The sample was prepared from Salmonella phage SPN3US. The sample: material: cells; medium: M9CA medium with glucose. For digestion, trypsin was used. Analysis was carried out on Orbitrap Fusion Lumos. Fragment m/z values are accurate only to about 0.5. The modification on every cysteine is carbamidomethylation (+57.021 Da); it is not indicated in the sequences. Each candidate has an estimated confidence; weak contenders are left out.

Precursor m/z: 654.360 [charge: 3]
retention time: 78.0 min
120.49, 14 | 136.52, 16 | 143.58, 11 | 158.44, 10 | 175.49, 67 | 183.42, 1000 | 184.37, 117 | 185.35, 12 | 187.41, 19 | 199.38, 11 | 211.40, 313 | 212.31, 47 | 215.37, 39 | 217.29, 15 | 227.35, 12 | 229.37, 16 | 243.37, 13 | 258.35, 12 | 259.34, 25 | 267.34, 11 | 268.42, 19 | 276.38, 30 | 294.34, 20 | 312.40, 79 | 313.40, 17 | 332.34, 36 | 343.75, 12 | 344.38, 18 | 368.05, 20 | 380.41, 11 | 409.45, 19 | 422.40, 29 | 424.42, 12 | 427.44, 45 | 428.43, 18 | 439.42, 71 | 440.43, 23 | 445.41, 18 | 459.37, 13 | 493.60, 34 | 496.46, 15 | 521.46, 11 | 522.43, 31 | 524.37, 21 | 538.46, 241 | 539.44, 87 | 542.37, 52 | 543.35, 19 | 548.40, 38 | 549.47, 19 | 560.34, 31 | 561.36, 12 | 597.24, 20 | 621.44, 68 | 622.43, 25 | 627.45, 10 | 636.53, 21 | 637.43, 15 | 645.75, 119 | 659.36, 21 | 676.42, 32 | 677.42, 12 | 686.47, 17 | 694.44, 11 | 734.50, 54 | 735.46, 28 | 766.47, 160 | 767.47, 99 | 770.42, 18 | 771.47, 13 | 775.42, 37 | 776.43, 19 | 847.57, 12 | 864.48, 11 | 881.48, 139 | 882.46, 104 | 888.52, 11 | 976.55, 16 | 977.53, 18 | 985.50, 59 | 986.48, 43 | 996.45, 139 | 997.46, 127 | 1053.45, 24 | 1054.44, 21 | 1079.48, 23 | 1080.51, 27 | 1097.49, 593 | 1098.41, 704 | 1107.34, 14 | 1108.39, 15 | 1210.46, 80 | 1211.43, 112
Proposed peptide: HEIAAVILEPIVQGAGGMR (very strong)
Chemical formula: C86H145N25O25S
Cleavages seen: 7 of 18
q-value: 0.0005
Neutral mass: 1960.058 Da
Stretches of unproven order: H1-A5, L8-E9, P10-I11, G14-R19
Fragment annotation: 621.44 -> b6, 985.50 -> y10, 734.50 -> b7, 986.48 -> y10 iso1, 548.40 -> y6, 775.42 -> y8, 493.60 -> y10++, 676.42 -> y7, 522.43 -> b5, 735.46 -> b7 iso1, 622.43 -> b6 iso1, 659.36 -> y7-NH3, 549.47 -> y6 iso1, 776.43 -> y8 iso1, 677.42 -> y7 iso1